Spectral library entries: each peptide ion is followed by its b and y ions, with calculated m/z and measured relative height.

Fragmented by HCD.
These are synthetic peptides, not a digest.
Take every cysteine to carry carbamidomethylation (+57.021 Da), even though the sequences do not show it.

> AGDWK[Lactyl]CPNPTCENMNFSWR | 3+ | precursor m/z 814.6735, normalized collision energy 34
	129.066 (87) <b2>
	175.119 (1000) <y1>
	244.093 (281) <b3>
	361.198 (237) <y2>
	430.172 (223) <b4>
	448.230 (551) <y3>
	595.299 (453) <y4>
	630.288 (528) <b5>
	709.342 (858) <y5>
	840.382 (521) <y6>
	954.425 (745) <y7>
	1083.468 (730) <y8>
	1359.546 (162) <b11>

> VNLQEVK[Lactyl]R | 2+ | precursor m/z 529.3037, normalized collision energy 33
	175.119 (284) <y1>
	214.119 (819) <b2>
	327.203 (225) <b3>
	366.206 (40) <y5(2+)>
	375.235 (175) <y2>
	422.748 (54) <y6(2+)>
	474.303 (330) <y3>
	584.304 (15) <b5>
	603.346 (952) <y4>
	683.372 (16) <b6>
	731.405 (1000) <y5>
	844.489 (969) <y6>
	958.532 (344) <y7>

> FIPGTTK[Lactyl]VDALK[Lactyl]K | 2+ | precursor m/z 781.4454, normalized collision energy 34
	147.113 (223) <y1>
	261.160 (71) <b2>
	347.229 (273) <y2>
	460.313 (62) <y3>
	473.284 (29) <y7(2+)>
	516.274 (32) <b9(2+)>
	516.282 (32) <b5>
	523.808 (39) <y8(2+)>
	531.350 (153) <y4>
	646.377 (200) <y5>
	651.369 (1000) <y11(2+)>
	745.445 (233) <y6>
	945.562 (127) <y7>
	1046.609 (184) <y8>
	1147.657 (128) <y9>
	1204.678 (195) <y10>
	1301.731 (396) <y11>

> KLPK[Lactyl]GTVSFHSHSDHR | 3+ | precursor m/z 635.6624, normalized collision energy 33
	175.119 (222) <y1>
	242.186 (110) <b2>
	270.181 (74) <b4(2+)>
	312.178 (1000) <y2>
	438.197 (87) <y7(2+)>
	514.237 (91) <y4>
	651.296 (177) <y5>
	683.816 (125) <y12(2+)>
	738.328 (223) <y6>
	783.874 (77) <y13(2+)>
	832.400 (782) <y14(2+)>
	875.387 (92) <y7>
	1109.487 (113) <y9>
	1208.556 (60) <y10>
	1366.625 (74) <y12>